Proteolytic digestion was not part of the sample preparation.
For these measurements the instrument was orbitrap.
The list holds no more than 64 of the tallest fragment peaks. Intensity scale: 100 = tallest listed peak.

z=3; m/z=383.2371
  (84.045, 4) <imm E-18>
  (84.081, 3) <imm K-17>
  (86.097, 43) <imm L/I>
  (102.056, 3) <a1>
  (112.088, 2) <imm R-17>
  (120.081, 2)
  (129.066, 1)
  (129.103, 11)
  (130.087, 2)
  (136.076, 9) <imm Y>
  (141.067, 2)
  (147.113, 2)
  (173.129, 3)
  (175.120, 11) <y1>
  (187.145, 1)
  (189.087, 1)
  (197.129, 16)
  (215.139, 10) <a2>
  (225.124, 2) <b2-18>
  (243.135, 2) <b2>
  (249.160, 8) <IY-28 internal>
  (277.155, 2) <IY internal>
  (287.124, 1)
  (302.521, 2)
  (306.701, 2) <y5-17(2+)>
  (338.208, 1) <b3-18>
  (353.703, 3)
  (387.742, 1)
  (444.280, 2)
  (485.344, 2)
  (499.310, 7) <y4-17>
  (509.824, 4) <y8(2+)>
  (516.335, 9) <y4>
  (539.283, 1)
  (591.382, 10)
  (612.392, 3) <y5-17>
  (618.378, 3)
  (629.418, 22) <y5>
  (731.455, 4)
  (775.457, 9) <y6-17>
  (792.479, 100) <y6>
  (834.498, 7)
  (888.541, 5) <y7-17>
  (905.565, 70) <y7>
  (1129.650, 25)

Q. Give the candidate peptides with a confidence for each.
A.
1) ELIYIGRKR, 0.99

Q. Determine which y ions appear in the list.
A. y1, y4, y5, y6, y7 and y8.

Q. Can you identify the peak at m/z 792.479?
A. m/z 792.479 = y6; the last 6 residues (YIGRKR), charge 1+.

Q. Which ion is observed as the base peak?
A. m/z 792.479 is y6: the last 6 residues (YIGRKR), charge 1+.

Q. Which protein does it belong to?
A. Procollagen galactosyltransferase 2 (COLGALT2, Q8IYK4), residues 464 to 472.